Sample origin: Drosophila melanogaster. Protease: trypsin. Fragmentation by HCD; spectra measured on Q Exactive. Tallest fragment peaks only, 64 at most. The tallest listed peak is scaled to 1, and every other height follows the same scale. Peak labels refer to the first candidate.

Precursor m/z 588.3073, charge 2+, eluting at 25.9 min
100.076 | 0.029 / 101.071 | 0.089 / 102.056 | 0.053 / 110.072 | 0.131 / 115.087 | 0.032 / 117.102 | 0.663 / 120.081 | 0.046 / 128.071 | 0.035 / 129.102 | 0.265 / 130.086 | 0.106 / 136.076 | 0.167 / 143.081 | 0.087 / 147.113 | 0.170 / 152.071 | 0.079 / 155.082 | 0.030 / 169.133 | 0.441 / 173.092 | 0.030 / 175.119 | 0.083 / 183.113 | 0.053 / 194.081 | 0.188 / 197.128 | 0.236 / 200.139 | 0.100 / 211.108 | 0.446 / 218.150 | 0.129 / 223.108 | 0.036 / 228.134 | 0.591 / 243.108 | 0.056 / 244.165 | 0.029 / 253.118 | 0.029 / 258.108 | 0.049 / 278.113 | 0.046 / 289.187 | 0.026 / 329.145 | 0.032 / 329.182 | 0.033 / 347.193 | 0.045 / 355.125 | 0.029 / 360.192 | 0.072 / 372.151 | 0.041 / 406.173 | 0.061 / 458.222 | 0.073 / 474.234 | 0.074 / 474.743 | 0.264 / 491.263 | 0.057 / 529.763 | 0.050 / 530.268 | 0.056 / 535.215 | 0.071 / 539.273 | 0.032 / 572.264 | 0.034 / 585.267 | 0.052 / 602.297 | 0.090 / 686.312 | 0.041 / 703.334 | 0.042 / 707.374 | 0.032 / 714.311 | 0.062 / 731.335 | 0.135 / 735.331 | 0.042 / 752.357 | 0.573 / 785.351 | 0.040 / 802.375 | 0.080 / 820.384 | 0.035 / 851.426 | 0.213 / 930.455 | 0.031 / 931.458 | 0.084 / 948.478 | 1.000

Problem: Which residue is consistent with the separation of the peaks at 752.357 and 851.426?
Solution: It works out to 99.069, which fits valine (V) (residue mass 99.068).

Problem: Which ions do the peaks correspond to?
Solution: 147.113 -> y1, 218.150 -> y2, 347.193 -> y3, 752.357 -> y6, 851.426 -> y7, 948.478 -> y8, 474.743 -> y8^2, 228.134 -> b2, 129.102 -> y1-H2O, 130.086 -> y1-NH3, 329.182 -> y3-H2O, 458.222 -> y4-NH3, 572.264 -> y5-NH3, 735.331 -> y6-NH3, 931.458 -> y8-NH3, 529.763 -> y9-H2O^2, 211.108 -> b2-NH3, 200.139 -> a2, 169.133 -> int PV-CO, 197.128 -> int PV, 243.108 -> int NQ, 258.108 -> int QE, 278.113 -> int YN, 329.145 -> int QEA, 360.192 -> int PVY, 372.151 -> int NQE, 406.173 -> int YNQ, 474.234 -> int PVYN, 535.215 -> int YNQE, 602.297 -> int PVYNQ, 731.335 -> int PVYNQE, 101.071 -> imm Q, 102.056 -> imm E, 136.076 -> imm Y, 530.268 -> y9-H2O^2 iso1

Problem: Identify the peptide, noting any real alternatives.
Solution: VQPVYNQEAK, probability 99%

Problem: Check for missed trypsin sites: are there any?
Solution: It has none.

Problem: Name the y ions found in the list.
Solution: y1, y2, y3, y6, y7 and y8.

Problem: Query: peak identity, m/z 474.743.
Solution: m/z 474.743 is identified as y8^2, representing the last 8 residues (PVYNQEAK), charge 2+.